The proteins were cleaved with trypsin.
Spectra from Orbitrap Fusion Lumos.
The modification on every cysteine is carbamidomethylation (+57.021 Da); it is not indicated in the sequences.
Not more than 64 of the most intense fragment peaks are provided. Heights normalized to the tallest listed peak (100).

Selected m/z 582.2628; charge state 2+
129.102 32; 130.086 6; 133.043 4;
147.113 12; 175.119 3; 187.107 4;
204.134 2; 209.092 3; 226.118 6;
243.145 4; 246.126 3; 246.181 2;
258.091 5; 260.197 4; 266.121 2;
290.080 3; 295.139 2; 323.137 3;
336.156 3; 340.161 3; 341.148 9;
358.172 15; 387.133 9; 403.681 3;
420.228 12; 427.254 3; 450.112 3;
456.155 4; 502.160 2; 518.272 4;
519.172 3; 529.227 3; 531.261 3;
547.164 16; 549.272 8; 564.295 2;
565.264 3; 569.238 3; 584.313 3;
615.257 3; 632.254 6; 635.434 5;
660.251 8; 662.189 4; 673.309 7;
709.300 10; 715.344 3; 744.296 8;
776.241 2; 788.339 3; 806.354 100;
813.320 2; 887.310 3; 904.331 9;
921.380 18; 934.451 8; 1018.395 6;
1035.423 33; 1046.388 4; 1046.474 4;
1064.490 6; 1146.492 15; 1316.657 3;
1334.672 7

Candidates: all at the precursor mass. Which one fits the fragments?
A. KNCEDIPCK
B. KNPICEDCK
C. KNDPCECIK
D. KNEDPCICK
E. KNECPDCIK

The answer is KNDPCECIK, option C.

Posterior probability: 0.99
Fragment matches:
y1-H2O	129.102
y1-NH3	130.086
C(cam) immonium	133.043
y1	147.113
b2-NH3	226.118
b2	243.145
int(PC)	258.091
y2	260.197
int(CE)	290.080
b3-H2O	340.161
b3-NH3	341.148
b3	358.172
int(PCE)	387.133
y6^2	403.681
y3	420.228
int(CEC)	450.112
int(DPCE)	502.160
y4-H2O	531.261
int(PCEC)	547.164
y4	549.272
b5	615.257
int(PCECI)	660.251
y5	709.300
b6	744.296
y6-H2O	788.339
y6	806.354
b7-NH3	887.310
b7	904.331
y7	921.380
y8-NH3	1018.395
y8	1035.423